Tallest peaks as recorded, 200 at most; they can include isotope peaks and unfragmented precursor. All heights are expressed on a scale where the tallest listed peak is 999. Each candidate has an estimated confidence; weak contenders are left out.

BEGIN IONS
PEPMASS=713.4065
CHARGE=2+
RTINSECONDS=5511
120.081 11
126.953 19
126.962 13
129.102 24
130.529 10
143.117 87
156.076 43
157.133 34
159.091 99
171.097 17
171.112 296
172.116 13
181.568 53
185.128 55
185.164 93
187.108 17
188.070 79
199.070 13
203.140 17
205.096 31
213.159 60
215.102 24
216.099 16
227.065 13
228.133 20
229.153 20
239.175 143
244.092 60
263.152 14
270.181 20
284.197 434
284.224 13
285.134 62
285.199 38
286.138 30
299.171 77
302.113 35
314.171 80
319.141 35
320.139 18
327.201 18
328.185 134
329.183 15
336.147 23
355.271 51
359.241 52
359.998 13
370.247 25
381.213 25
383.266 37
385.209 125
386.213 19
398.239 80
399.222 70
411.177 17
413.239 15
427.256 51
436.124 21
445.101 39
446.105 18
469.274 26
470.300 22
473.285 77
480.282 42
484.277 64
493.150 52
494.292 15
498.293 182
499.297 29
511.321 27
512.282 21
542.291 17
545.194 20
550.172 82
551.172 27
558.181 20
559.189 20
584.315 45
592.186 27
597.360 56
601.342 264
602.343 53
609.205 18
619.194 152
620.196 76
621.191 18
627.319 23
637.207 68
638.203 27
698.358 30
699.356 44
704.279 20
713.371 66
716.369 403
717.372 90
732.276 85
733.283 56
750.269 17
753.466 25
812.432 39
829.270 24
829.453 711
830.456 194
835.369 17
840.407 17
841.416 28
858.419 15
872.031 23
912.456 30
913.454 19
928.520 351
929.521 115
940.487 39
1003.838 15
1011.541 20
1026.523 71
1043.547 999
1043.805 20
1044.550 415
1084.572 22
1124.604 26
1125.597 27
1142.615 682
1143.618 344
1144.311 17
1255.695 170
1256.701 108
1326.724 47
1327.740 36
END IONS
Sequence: VAIVDVIDQNRAL [near certain, 99%]
PTMs: none
Elemental formula: C62H108N18O20
Calculated monoisotopic mass: 1424.7987 Da
Precursor mass error: -0.2 ppm
Source protein: Large ribosomal subunit protein eL14 (RPL14, P50914)
Protein positions: 25-37
Organism: Homo sapiens
Measured neutral mass: 1424.798 Da
Order taken from the database: V1-A2, A12-L13
Identified fragments: 143.117 a2, 171.112 b2, 172.116 b2 iso1, 185.128 y2-H2O, 185.164 int. IV-CO, 187.108 int. VD-CO, 203.140 y2, 213.159 int. IV, 215.102 int. VD, 216.099 int. DQ-CO, 244.092 int. DQ, 284.197 b3, 285.199 b3 iso1, 314.171 int. VDV, 328.185 int. IVD, 355.271 a4, 359.241 y3, 383.266 b4, 399.222 int. AIVD, 427.256 int. IVDV, 470.300 a5, 473.285 y4, 480.282 b5-H2O, 498.293 b5, 499.297 b5 iso1, 584.315 y5-NH3, 597.360 b6, 601.342 y5, 602.343 y5 iso1, 698.358 y6-H2O, 716.369 y6, 717.372 y6 iso1, 812.432 y7-NH3, 829.453 y7, 830.456 y7 iso1, 928.520 y8, 929.521 y8 iso1, 1026.523 y9-NH3, 1043.547 y9, 1044.550 y9 iso1, 1124.604 y10-H2O, 1125.597 y10-NH3, 1142.615 y10, 1143.618 y10 iso1, 1255.695 y11, 1256.701 y11 iso1

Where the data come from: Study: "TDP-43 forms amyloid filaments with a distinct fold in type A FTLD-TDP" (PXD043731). The sample derives from Homo sapiens. The study determines cryo-EM structures of assembled TDP-43 filaments from prefrontal cortex of individuals with type A FTLD-TDP. Mass spectrometry of the sarkosyl-insoluble, pronase-treated filament fraction was used to identify post-translational modifications of assembled TDP-43. The two runs are STAGE-tip fractions of chymotryptic digests; there is no control group. Proteolytic enzyme: chymotrypsin. Which instrument and fragmentation? Orbitrap Eclipse and HCD.